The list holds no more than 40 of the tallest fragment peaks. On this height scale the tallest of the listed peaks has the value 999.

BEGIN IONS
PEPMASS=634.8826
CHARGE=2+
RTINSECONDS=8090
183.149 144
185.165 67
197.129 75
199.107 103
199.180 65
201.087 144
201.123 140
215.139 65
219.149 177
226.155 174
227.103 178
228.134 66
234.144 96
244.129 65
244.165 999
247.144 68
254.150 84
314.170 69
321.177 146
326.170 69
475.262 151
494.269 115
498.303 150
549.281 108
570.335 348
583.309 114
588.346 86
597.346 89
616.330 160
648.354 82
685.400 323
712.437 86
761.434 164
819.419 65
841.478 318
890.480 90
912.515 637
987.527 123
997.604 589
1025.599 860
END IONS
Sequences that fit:
1. RIIDLTEALPK [0.99]
Monoisotopic mass: 1267.7500 Da
Mass error: +0.5 ppm
Explained intensity: 56%
Protein match: Xylose isomerase-like TIM barrel domain-containing protein (CT0944, Q8KDV0)
Position in protein: 93-103
Species: Chlorobaculum tepidum
Precursor neutral mass: 1267.751 Da
Residues whose order the peaks leave open: R1-D4, L5-T6, P10-K11
Labelled peaks: 197.129 (int LT-H2O), 201.087 (int EA), 215.139 (int LT), 226.155 (y2-H2O), 244.165 (y2), 314.170 (int EAL), 321.177 (y6-NH3(2+)), 498.303 (b4), 712.437 (b6), 841.478 (b7), 912.515 (b8), 997.604 (a9), 1025.599 (b9)

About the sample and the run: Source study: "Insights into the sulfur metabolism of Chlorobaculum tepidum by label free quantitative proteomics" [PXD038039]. The material is from Chlorobaculum tepidum TLS. Sample details: material: whole cell lysate; time: 20 hours post incubation. The proteins were cleaved with trypsin. The method of fragmentation was HCD.